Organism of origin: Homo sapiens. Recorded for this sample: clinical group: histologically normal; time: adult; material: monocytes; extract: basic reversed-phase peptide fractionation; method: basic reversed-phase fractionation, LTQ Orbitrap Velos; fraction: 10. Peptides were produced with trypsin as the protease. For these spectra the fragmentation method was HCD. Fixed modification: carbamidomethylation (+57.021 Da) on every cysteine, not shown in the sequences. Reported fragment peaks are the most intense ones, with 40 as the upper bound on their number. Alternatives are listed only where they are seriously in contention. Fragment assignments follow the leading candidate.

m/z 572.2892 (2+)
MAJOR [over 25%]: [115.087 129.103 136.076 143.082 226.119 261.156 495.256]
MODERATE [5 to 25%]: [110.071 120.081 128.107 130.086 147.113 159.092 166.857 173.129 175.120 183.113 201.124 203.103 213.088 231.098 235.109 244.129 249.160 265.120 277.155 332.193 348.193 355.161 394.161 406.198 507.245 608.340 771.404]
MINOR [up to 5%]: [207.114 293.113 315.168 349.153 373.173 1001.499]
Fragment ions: 147.113 y1 | 261.156 y2 | 332.193 y3 | 495.256 y4 | 608.340 y5 | 771.404 y6 | 1001.499 y8 | 143.082 b1 | 244.129 b2 | 373.173 b3 | 129.103 y1-H2O | 130.086 y1-NH3 | 315.168 y3-NH3 | 226.119 b2-H2O | 355.161 b3-H2O | 115.087 a1 | 203.103 int TE-CO | 207.114 int YA-CO | 213.088 int TE-H2O | 231.098 int TE | 235.109 int YA | 249.160 int YL-CO | 265.120 int EY-CO | 277.155 int YL | 293.113 int EY | 348.193 int LYA | 349.153 int YAN | 394.161 int TEY | 406.198 int EYL | 507.245 int TEYL | 136.076 imm Y
Possible identities:
1. [Carbamyl]-VTEYLYANK (99%)
Protein match: NAD-dependent malic enzyme, mitochondrial (ME2, P23368)
Location: 530-538
Measured neutral mass: 1142.564 Da
Residues whose order the peaks leave open: none